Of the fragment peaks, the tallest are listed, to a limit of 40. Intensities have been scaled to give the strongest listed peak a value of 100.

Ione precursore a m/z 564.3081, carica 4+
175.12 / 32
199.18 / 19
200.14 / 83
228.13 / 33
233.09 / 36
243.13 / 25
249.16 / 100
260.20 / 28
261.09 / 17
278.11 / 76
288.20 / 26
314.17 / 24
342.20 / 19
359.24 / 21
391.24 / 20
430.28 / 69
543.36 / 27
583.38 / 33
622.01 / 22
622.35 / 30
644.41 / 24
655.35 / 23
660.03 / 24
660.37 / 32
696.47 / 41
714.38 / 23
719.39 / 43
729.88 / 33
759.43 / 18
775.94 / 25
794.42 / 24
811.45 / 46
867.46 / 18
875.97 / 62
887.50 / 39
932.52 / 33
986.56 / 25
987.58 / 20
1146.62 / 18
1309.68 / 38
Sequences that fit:
1. IYNLEAIKYELDREIMLK [firm]
Modifications: none
Formula: C103H168N24O30S
Calculated mass: 2253.2079 Da
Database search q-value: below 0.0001
Protein: Skin secretory protein xP2-like isoform X1 (LOC103514141, A0A1S3D9I6)
Residues: 120-137
Precursor neutral mass: 2253.203 Da
Order not shown by the fragments: E10-I15, L17-K18
Interpreted peaks: 260.20 -> y2; 391.24 -> y3; 1146.62 -> y9; 1309.68 -> y10; 655.35 -> y10 2+; 719.39 -> y11 2+; 775.94 -> y12 2+; 811.45 -> y13 2+; 875.97 -> y14 2+; 932.52 -> y15 2+; 622.01 -> y15 3+; 660.03 -> y16 3+; 714.38 -> y17 3+; 867.46 -> y14-NH3 2+; 249.16 -> a2; 314.17 -> internal-LEA; 622.35 -> y15 3+ 13C; 660.37 -> y16 3+ 13C

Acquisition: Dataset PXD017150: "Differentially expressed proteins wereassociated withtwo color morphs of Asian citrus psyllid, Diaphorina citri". Species of origin: Diaphorina citri. The peptides result from digestion with trypsin. MS used: Q Exactive.